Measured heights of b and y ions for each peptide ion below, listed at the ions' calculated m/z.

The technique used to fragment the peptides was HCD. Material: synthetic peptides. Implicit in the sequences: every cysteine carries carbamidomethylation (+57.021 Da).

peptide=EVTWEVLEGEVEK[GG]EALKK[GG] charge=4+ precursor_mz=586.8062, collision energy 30
(229.118,31) "b2"
(261.156,38) "y1"
(330.166,6) "b3"
(389.251,33) "y2"
(391.559,3) "y8³⁺"
(434.574,4) "y9³⁺"
(453.581,2) "y10³⁺"
(472.780,13) "y6²⁺"
(496.595,2) "y11³⁺"
(502.335,16) "y3"
(516.245,19) "b4"
(534.290,10) "y12³⁺"
(537.301,16) "y7²⁺"
(573.372,26) "y4"
(586.835,34) "y8²⁺"
(645.288,26) "b5"
(651.357,30) "y9²⁺"
(672.353,3) "y15³⁺"
(679.867,75) "y10²⁺"
(702.414,26) "y5"
(744.389,100) "y11²⁺"
(800.931,65) "y12²⁺"
(850.465,27) "y13²⁺"
(857.440,7) "b7"
(914.986,28) "y14²⁺"
(944.552,16) "y6"
(1008.026,3) "y15²⁺"
(1073.595,15) "y7"
(1172.663,4) "y8"
(1358.727,5) "y10"

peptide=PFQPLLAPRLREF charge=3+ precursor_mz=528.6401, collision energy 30
(166.086,6) "y1"
(245.128,18) "b2"
(373.187,14) "b3"
(444.756,3) "y7²⁺"
(501.298,2) "y8²⁺"
(557.840,3) "y9²⁺"
(606.367,100) "y10²⁺"
(670.396,59) "y11²⁺"
(743.930,51) "y12²⁺"

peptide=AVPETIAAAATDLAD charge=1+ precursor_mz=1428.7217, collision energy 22
(611.340,7) "b6"
(676.315,5) "y7"
(682.377,13) "b7"
(747.352,14) "y8"
(753.414,35) "b8"
(818.389,17) "y9"
(824.451,62) "b9"
(895.488,64) "b10"
(931.473,5) "y10"
(996.536,34) "b11"
(1032.521,3) "y11"
(1111.563,54) "b12"
(1224.647,100) "b13"
(1258.616,64) "y13"
(1295.684,84) "b14"